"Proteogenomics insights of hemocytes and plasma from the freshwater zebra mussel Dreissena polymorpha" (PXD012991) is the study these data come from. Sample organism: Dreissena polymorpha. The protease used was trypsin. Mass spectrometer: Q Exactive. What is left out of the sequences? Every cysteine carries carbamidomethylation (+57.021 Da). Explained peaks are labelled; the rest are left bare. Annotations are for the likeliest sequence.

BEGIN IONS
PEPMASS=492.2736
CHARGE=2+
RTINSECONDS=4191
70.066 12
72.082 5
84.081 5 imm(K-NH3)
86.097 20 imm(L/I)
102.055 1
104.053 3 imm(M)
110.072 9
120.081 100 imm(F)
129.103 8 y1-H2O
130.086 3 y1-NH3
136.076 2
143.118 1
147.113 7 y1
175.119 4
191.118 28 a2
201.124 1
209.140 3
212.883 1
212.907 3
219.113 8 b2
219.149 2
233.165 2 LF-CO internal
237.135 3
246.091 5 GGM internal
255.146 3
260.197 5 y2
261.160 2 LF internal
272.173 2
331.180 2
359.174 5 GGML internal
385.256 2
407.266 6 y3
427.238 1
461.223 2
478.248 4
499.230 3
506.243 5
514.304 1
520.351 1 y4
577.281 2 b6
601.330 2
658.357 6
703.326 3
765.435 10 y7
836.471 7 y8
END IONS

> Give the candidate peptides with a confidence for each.
FAGGMLFIK
Confidence: 99%